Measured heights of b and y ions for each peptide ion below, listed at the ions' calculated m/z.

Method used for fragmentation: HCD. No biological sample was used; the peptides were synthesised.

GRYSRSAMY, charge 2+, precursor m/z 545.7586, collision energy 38
182.081  982 y1; 214.130  44 b2;
310.667  100 b5²⁺; 313.122  81 y2;
354.183  47 b6²⁺; 389.701  61 b7²⁺;
455.222  75 b8²⁺; 464.225  999 b4;
471.191  41 y4; 627.292  19 y5;
714.324  154 y6; 877.387  245 y7

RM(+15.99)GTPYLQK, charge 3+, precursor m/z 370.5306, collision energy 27
147.113  511 y1; 152.576  79 b2²⁺;
231.610  310 b4²⁺; 275.171  330 y2;
304.144  195 b2; 324.689  581 y5²⁺;
361.165  352 b3; 388.255  519 y3;
462.213  774 b4; 551.319  578 y4;
648.372  999 y5

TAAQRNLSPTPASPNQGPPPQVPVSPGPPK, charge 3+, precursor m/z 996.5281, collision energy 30
173.092  28 b2; 244.166  37 y2;
341.218  176 y3; 398.240  53 y4;
495.293  481 y5; 528.289  48 b5;
551.816  94 y11²⁺; 582.325  217 y6;
600.343  490 y12²⁺; 604.823  27 b12²⁺;
642.332  67 b6; 648.339  32 b13²⁺;
648.869  999 y13²⁺; 677.380  111 y14²⁺;
741.409  33 y15²⁺; 753.887  21 b15²⁺;
755.416  193 b7; 778.446  867 y8;
798.431  35 y16²⁺; 817.916  50 b16²⁺;
842.448  416 b8; 846.427  114 b17²⁺;
846.957  444 y17²⁺; 877.514  136 y9;
890.473  95 y18²⁺; 894.953  45 b18²⁺;
939.501  17 b9; 943.479  27 b19²⁺;
974.518  173 y20²⁺; 1005.573  33 y10;
1025.042  16 y21²⁺; 1040.548  539 b10;
1073.568  68 y22²⁺; 1102.625  290 y11;
1105.569  14 b22²⁺; 1117.084  28 y23²⁺;
1199.678  441 y12; 1208.638  247 b12;
1295.670  505 b13; 1295.672  505 b26²⁺;
1296.731  690 y13; 1353.753  285 y14;
1481.811  32 y15; 1506.766  46 b15;
1595.854  16 y16; 1634.824  89 b16;
1691.846  264 b17